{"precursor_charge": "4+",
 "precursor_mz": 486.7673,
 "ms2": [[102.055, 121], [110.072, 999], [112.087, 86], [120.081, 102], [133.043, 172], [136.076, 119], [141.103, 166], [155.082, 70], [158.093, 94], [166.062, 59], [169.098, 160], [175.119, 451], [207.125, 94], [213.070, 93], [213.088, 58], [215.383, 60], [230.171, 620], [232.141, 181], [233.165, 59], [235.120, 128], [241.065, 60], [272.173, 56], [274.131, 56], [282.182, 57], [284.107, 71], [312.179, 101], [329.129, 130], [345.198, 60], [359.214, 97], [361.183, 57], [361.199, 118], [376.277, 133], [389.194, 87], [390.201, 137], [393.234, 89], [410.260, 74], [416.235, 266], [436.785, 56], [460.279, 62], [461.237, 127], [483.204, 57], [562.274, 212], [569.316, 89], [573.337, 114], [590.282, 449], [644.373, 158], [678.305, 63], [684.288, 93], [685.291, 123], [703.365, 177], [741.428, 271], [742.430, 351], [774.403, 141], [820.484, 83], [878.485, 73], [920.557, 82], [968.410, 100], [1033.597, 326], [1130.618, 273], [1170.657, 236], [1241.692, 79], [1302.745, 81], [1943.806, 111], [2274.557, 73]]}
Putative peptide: (+229.16)-C(+57.02)AEIAHNVSSK(+229.16)NR (99%)
Modifications: a TMT 6/10/11-plex tag on the N-terminus, carbamidomethylation on C1 and a TMT 6/10/11-plex tag on K11
Chemical formula: C75[13C]8H140N24[15N]2O25S
Precursor mass error: -0.6 ppm
Matched intensity: 45%
Residues the ladder does not order: S9-N12
Identified fragments:
m/z 102.055: imm E
m/z 110.072: imm H
m/z 112.087: imm R-NH3
m/z 133.043: imm C(cam)
m/z 158.093: y1-NH3
m/z 175.119: y1
m/z 230.171: whole tag
m/z 390.201: b1
m/z 460.279: y6(2+)
m/z 461.237: b2
m/z 590.282: b3
m/z 703.365: b4
m/z 774.403: b5
m/z 820.484: y5
m/z 1033.597: y7
m/z 1170.657: y8
m/z 1241.692: y9

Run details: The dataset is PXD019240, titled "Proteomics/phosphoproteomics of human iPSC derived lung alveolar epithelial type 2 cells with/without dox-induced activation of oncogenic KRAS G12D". The origin of the sample is Homo sapiens. Tryptic digestion, TMT 10-plex labelling of eight samples, pooling, basic reversed-phase HPLC into 12 fractions; each fraction analysed directly for proteome and after phosphopeptide enrichment; HCD on Q Exactive HF-X; MaxQuant/Andromeda peak lists. Proteolysis was carried out with trypsin. Instrument for these spectra: Q Exactive HF-X. The software merged each recognised isotope cluster into one peak at charge 1.